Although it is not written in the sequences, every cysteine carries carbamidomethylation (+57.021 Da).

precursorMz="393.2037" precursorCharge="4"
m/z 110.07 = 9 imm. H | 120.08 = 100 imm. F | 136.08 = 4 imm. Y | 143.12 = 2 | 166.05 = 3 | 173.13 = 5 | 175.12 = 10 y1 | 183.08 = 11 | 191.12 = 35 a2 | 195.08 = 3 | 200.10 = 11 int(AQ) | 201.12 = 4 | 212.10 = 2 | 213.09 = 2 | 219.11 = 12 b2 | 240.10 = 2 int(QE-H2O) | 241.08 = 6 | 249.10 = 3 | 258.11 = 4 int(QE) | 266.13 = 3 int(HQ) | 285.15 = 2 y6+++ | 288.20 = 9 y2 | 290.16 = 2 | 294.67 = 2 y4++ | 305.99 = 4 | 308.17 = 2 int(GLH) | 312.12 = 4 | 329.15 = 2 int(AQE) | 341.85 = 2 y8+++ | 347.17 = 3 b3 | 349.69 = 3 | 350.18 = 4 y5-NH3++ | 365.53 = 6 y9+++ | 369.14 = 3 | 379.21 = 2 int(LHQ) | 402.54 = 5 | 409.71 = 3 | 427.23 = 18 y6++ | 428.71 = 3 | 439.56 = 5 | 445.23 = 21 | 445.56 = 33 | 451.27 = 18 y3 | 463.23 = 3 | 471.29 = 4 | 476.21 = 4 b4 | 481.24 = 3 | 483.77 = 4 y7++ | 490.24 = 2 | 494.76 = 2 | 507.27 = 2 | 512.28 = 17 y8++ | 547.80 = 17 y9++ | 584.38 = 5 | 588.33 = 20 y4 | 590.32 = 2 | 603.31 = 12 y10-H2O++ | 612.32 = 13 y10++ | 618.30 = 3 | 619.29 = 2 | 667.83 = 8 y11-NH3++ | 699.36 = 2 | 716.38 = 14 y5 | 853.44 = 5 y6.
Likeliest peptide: FAQEAGLHQHYIR
Confidence: 99%
Modifications: none | Monoisotopic mass: 1568.7848 Da | Mass error: +0.6 ppm | Cleavages seen: 11 of 12 | Stretches of unproven order: F1-A2

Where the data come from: In terms of species, the sample is from Homo sapiens. Fragmentation technique: HCD.